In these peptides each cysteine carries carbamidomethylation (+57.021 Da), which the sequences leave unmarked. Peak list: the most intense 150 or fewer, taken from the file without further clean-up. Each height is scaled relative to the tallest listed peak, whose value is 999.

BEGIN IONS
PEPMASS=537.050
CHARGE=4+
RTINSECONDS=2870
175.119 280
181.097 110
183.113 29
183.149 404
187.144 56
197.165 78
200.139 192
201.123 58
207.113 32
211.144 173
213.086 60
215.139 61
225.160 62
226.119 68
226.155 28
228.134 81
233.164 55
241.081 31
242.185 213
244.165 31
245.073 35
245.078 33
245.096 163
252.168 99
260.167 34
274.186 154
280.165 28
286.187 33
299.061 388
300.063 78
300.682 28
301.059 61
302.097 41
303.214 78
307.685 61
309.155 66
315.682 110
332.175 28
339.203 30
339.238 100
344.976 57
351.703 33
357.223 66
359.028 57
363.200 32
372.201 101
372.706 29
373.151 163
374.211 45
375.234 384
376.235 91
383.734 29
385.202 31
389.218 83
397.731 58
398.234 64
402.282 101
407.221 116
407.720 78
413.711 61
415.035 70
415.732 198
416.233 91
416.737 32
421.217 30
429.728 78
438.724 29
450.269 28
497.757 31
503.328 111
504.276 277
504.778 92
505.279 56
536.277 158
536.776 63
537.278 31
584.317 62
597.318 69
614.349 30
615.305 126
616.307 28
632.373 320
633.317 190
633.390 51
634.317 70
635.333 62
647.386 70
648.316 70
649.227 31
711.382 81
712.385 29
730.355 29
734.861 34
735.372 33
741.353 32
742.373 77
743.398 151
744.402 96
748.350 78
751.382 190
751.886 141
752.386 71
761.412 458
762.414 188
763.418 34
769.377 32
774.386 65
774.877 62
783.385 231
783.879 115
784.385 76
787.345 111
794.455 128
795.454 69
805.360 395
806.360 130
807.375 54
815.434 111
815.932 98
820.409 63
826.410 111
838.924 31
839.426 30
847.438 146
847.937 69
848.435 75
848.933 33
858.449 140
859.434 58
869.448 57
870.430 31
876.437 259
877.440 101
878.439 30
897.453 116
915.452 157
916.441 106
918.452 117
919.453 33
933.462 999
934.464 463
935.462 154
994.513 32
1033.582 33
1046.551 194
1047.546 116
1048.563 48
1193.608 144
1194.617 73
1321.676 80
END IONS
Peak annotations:
- b2-NH3, 225.16
- b2, 242.19
- y4^2, 252.17
- y2-NH3, 286.19
- int GDE, 302.10
- y2, 303.21
- y5-H2O^2, 307.69
- b3, 339.24
- int TVR, 357.22
- y6-H2O^2, 372.20
- y6-H2O^2 isotope, 372.71
- int PM(ox)Q, 373.15
- int QFL, 389.22
- y3, 402.28
- y7^2, 438.72
- y4, 503.33
- y10^2, 597.32
- y5, 632.37
- y16^3, 635.33
- int PIKPM(ox)Q, 711.38
- int PIKPM(ox)Q isotope, 712.39
- y12^2, 734.86
- y6-H2O, 743.40
- y6-H2O isotope, 744.40
- y13-CH4SO^2, 751.38
- y13-CH4SO^2 isotope, 751.89
- y13-CH4SO^2 2nd isotope, 752.39
- y6, 761.41
- y6 isotope, 762.41
- y6 2nd isotope, 763.42
- y13-H2O^2, 774.39
- y13-NH3^2, 774.88
- y13^2, 783.39
- y14-CH4SO^2, 815.43
- y14-CH4SO^2 isotope, 815.93
- y14-NH3^2, 838.92
- y14-NH3^2 isotope, 839.43
- y14^2, 847.44
- y14^2 isotope, 847.94
- y14^2 2nd isotope, 848.44
- y14^2 3rd isotope, 848.93
- y7, 876.44
- y7 isotope, 877.44
- y7 2nd isotope, 878.44
- y8-H2O, 915.45
- y8-NH3, 916.44
- y8, 933.46
- y8 isotope, 934.46
- y8 2nd isotope, 935.46
- y9, 1046.55
- y9 isotope, 1047.55
- y10, 1193.61
- y10 isotope, 1194.62
- y11, 1321.68
Suggested sequence: LKPIKPM(ox)QFLGDEETVRK (98%)
PTMs: oxidation on M7
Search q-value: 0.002
Protein's organism: Homo sapiens
Precursor neutral mass: 2144.171 Da
Peptide ends: one end was not made by the enzyme
Residues the ladder does not order: L1-K2, R17-K18

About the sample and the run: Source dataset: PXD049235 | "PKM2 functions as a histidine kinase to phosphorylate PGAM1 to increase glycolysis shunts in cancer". Sample origin: Homo sapiens. Conditions of this sample: strain: A549; material: cells; extract: PGAM1 immunoprecipitate, in-gel digest. The protease used was trypsin. Data were collected with HCD fragmentation on Q Exactive HF.